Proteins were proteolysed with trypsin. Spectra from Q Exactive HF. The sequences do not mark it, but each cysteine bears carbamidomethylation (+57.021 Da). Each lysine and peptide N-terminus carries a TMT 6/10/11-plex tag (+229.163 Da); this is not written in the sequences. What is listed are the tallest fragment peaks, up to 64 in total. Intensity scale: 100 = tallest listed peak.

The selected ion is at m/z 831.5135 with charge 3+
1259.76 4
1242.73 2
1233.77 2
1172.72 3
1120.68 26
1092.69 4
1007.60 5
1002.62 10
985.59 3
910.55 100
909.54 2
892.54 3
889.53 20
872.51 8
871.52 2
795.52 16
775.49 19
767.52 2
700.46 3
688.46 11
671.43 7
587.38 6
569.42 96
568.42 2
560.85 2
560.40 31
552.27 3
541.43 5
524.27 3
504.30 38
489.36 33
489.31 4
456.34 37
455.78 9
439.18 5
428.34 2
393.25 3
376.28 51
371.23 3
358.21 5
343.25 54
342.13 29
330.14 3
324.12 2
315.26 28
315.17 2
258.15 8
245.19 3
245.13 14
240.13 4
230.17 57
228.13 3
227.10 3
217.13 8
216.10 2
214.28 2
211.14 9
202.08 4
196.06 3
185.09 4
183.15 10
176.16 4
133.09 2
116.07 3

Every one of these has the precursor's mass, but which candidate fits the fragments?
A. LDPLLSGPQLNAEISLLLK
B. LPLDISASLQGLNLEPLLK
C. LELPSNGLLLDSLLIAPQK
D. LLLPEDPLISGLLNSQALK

Selected: D, LLLPEDPLISGLLNSQALK. For the b and y ions, the match counts are 4 for A, 4 for B, 3 for C and 18 for D.

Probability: 0.99
Peak assignments: 183.15 is internal LP-CO, 202.08 is internal NS, 211.14 is internal LP, 216.10 is internal SQ, 227.10 is internal PE, 228.13 is internal LN, 230.17 is tag ion, 240.13 is internal ISG-H2O, 245.19 is y2++, 258.15 is internal ISG, 315.17 is internal LNS, 315.26 is a1+, 324.12 is internal PED-H2O, 330.14 is internal NSQ, 342.13 is internal PED, 343.25 is b1+, 371.23 is internal LISG, 376.28 is y1+, 428.34 is a2+, 439.18 is internal PEDP, 456.34 is b2+, 489.36 is y2+, 541.43 is a3+, 552.27 is internal PEDPL, 560.40 is y3+, 569.42 is b3+, 671.43 is y4-NH3+, 688.46 is y4+, 767.52 is a5+, 775.49 is y5+, 795.52 is b5+, 871.52 is y6-H2O+, 872.51 is y6-NH3+, 889.53 is y6+, 892.54 is b6-H2O+, 910.55 is b6+, 985.59 is y7-NH3+, 1002.62 is y7+, 1007.60 is b7+, 1092.69 is a8+, 1120.68 is b8+, 1172.72 is y9+, 1233.77 is b9+, 1242.73 is y10-NH3+, 1259.76 is y10+